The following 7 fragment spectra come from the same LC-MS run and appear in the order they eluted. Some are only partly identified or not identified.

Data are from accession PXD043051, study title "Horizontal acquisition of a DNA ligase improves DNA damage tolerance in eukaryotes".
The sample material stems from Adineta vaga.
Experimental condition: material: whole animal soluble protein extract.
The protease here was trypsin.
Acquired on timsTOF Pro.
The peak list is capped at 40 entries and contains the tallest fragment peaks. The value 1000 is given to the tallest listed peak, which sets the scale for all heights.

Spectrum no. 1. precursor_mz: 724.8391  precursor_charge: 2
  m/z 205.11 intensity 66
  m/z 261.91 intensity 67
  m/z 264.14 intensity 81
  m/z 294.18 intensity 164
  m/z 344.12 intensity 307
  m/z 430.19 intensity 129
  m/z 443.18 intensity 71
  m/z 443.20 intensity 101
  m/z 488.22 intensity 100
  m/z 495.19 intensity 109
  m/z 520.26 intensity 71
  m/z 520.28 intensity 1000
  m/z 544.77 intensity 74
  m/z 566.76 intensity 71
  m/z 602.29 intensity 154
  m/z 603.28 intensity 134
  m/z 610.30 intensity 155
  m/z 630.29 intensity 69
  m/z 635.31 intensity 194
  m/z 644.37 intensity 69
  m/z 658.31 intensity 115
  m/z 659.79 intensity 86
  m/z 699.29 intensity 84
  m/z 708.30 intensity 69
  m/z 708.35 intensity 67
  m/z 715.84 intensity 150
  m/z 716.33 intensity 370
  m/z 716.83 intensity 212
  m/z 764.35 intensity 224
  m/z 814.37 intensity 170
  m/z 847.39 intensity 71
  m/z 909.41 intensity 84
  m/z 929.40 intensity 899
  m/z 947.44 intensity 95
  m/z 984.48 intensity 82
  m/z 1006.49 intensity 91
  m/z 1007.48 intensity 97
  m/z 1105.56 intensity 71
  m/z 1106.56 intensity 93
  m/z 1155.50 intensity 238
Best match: unknown

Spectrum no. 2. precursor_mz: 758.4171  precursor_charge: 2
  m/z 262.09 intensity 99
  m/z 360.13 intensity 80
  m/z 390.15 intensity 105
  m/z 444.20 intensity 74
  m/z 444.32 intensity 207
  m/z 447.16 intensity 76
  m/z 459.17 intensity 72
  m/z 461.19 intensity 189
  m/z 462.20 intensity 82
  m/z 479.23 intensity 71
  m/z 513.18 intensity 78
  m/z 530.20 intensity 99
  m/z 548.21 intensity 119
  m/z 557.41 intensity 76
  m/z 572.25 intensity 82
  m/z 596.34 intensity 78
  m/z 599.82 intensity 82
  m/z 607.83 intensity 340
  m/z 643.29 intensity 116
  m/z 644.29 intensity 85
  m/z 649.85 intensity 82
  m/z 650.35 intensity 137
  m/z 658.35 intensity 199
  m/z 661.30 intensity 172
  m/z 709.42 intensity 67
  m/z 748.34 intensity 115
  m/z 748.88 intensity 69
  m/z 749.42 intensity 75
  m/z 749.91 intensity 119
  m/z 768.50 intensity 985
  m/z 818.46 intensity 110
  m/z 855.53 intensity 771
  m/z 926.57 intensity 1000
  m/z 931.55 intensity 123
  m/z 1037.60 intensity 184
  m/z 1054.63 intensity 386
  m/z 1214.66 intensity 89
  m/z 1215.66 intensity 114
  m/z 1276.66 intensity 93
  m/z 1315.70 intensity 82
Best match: SVTC(pam)QASPNIALIK
Conf.: possible, 40%
Alternative assignments: none close
Ions assigned:
444.32: y4
461.19: int. C(pam)QAS
462.20: b4
557.41: y5
572.25: b5-H2O
643.29: b6-H2O
661.30: b6
748.34: b7
749.42: prec-H2O²⁺
749.91: prec-NH3²⁺
768.50: y7
855.53: y8
926.57: y9
1037.60: y10-NH3
1054.63: y10

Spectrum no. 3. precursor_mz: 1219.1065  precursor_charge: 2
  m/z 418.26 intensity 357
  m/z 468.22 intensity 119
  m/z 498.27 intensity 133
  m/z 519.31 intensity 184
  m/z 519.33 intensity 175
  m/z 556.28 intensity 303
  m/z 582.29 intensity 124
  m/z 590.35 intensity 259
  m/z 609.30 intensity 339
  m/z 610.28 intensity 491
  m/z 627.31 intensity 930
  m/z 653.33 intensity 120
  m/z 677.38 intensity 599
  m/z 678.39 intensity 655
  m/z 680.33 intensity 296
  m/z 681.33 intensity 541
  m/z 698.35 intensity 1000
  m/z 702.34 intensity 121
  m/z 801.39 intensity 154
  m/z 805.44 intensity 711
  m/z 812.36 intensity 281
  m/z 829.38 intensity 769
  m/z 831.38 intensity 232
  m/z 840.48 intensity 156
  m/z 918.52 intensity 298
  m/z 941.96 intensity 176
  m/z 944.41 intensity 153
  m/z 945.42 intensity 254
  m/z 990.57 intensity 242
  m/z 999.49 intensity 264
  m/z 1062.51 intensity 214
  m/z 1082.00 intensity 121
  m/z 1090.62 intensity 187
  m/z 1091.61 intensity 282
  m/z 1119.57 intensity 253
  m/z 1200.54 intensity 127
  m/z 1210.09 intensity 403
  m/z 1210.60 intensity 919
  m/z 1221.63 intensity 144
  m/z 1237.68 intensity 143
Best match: EALQNAAMN(deam)GQAFTALQSATSALK
Conf.: probable, 95%
Alternative assignments: none close
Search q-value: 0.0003
From protein: Uncharacterized protein (EDS130_LOCUS32565, A0A815GFG9)
Location: 100-123
Ions assigned:
418.26: y4
519.31: y5
556.28: b5
590.35: y6
609.30: b6-H2O
610.28: b6-NH3
627.31: b6
677.38: y7
680.33: b7-H2O
698.35: b7
801.39: a8
805.44: y8
812.36: b8-NH3
829.38: b8
918.52: y9
944.41: b9
1062.51: y21²⁺
1090.62: y11
1200.54: b12
1210.09: prec-H2O²⁺
1210.60: prec-NH3²⁺
1237.68: y12

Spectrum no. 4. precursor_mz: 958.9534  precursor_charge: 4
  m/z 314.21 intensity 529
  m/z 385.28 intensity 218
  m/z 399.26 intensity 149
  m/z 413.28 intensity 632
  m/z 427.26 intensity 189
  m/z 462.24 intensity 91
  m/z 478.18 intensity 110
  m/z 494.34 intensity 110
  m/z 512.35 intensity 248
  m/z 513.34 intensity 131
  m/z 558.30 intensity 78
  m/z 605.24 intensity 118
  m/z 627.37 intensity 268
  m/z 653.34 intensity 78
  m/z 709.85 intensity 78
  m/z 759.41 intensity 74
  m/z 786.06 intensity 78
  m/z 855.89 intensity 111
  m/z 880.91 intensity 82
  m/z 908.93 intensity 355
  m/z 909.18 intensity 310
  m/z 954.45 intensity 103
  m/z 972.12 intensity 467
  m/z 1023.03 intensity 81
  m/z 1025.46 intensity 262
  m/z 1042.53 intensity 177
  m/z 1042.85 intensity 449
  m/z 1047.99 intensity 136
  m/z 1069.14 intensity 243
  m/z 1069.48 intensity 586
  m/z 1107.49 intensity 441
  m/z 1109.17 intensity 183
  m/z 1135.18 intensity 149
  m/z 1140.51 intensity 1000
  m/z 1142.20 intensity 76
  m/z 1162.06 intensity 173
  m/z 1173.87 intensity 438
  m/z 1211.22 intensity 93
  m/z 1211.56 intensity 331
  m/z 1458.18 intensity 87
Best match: TVLVVDMC(cam)PQADLSHAFLGDDEDGHDYVSQIGSLK as its M+1 isotope
Conf.: probable, 85%
Alternative assignments: none close
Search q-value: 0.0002
Ions assigned:
314.21: b3
385.28: a4
413.28: b4
427.26: int. LVVD
494.34: b5-H2O
512.35: b5
627.37: b6
709.85: y13²⁺
954.45: prec-NH3⁴⁺
972.12: y27³⁺
1025.46: y28³⁺
1047.99: y19²⁺
1069.14: y29³⁺
1069.48: y29³⁺ M+1
1107.49: y30³⁺
1140.51: y31³⁺
1211.22: y33³⁺
1211.56: y33³⁺ M+1

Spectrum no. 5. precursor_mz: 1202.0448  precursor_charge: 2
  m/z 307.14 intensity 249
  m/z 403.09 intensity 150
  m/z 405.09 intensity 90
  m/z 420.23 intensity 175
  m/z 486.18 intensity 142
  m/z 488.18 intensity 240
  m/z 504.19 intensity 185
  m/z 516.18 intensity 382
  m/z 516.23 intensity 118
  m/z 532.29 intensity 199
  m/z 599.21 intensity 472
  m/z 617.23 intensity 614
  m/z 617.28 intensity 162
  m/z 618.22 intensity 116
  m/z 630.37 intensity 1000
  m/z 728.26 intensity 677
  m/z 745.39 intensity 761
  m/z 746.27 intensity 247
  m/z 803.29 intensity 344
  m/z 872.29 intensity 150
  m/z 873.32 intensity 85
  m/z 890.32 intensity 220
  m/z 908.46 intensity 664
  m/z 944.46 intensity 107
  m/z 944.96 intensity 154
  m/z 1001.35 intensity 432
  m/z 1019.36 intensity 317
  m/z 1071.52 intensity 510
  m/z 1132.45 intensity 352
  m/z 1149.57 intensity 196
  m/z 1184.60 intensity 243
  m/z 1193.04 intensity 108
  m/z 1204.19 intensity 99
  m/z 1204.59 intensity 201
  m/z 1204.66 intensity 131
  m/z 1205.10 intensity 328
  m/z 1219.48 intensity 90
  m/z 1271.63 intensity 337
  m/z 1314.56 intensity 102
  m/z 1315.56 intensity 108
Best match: C(pyrocam)DSGITEGSEISLYYDPLIC(cam)K
Conf.: likely, 70%
Alternative assignments: none close
Ions assigned:
307.14: y2
403.09: b4
420.23: y3
488.18: a5
516.18: b5
599.21: b6-H2O
617.23: b6
630.37: y5
728.26: b7-H2O
745.39: y6
746.27: b7
803.29: b8
890.32: b9
908.46: y7
944.46: y16²⁺
944.96: y16²⁺ M+1
1001.35: b10-H2O
1019.36: b10
1071.52: y8
1132.45: b11
1184.60: y9
1193.04: prec-H2O²⁺
1219.48: b12
1271.63: y10
1314.56: b13-H2O
1315.56: b13-H2O M+1

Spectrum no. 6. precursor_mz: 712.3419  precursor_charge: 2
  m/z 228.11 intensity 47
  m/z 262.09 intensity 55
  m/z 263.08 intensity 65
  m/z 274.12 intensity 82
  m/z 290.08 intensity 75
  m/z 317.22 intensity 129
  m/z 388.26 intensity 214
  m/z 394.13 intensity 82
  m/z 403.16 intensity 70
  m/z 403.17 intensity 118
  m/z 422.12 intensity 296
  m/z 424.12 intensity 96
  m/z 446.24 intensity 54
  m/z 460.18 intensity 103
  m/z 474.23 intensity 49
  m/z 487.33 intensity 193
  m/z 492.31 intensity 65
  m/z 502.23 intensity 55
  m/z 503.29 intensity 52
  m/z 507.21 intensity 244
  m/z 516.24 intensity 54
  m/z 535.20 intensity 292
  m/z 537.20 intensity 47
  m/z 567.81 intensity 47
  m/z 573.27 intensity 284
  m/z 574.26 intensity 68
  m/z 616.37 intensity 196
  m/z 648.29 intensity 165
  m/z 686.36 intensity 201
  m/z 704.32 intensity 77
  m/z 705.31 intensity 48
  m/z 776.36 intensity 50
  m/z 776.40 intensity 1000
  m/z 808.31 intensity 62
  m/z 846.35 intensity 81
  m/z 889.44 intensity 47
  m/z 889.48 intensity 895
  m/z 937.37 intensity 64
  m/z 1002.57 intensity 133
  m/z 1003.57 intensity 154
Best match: C(pyrocam)FMLLC(cam)EVALGK
Conf.: likely, 70%
Alternative assignments: none close
Ions assigned:
262.09: int. C(cam)E-CO
263.08: a2
274.12: int. LC(cam)
290.08: int. C(cam)E
317.22: y3
388.26: y4
394.13: a3
422.12: b3
487.33: y5
502.23: int. LC(cam)EV
507.21: a4
535.20: b4
616.37: y6
648.29: b5
776.40: y7
808.31: b6
889.48: y8
937.37: b7
1002.57: y9
1003.57: y9 M+1

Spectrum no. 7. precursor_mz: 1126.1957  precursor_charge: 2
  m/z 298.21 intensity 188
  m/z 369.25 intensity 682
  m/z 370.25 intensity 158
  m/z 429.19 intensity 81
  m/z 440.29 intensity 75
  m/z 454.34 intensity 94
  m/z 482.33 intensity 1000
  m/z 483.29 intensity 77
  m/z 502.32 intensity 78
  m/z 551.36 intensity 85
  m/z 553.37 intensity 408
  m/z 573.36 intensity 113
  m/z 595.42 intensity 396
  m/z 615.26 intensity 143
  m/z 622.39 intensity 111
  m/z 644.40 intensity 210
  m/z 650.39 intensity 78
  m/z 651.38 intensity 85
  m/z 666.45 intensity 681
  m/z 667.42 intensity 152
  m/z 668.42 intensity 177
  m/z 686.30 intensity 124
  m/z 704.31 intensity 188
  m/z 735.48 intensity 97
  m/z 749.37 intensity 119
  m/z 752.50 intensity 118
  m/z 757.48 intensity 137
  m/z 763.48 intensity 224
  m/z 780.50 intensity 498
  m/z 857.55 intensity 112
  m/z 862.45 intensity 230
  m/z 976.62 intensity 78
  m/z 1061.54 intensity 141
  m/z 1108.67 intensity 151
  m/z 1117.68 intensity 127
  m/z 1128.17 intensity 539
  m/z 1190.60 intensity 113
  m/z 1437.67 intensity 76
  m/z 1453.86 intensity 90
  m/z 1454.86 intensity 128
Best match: AIIAIIANPVNSTVVIASEILK as its M+2 isotope
Conf.: likely, 70%
Alternative assignments: none close
Ions assigned:
298.21: b3
369.25: b4
454.34: a5
482.33: b5
502.32: y4
595.42: b6
666.45: b7
752.50: a8
763.48: b8-NH3
780.50: b8
976.62: b10